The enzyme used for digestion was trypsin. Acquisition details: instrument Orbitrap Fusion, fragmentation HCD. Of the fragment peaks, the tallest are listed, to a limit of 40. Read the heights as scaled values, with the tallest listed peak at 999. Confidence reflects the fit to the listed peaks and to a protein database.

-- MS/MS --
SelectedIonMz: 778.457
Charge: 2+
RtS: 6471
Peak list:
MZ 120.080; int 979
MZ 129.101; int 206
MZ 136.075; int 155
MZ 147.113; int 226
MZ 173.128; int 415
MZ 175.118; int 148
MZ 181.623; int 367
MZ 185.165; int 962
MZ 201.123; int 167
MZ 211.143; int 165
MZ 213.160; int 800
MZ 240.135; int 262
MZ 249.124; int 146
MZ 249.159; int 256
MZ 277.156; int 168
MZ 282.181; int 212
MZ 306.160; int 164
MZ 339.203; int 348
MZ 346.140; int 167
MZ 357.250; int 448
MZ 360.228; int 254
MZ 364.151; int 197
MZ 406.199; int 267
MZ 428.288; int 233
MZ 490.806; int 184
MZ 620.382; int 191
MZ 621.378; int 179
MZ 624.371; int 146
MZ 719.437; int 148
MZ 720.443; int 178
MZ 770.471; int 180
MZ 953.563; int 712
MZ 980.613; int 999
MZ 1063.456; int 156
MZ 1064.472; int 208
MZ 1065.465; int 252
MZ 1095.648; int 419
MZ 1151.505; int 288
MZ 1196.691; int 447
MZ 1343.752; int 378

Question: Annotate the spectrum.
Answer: 980.613 is y9 | 120.080 is imm. F | 185.165 is a2 | 213.160 is b2 | 357.250 is y3 | 1196.691 is y11 | 1095.648 is y10 | 1343.752 is y12 | 339.203 is int. PIQ | 360.228 is b3 | 428.288 is y4 | 147.113 is y1 | 282.181 is int. LAP | 129.101 is y1-H2O | 364.151 is int. FTD | 490.806 is y9++ | 770.471 is y7 | 346.140 is int. FTD-H2O | 211.143 is int. PI | 249.124 is int. FT | 624.371 is int. PIQTLA

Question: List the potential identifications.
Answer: LVFTDPIQTLAPIK
Conf.: confident

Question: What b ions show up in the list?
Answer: b2 and b3.

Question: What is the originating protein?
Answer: TBCC domain-containing protein 1 (AT9943_LOCUS9212, A0A7G2ED75), residues 41 to 54; the same sequence is also encoded elsewhere (other genes: 2).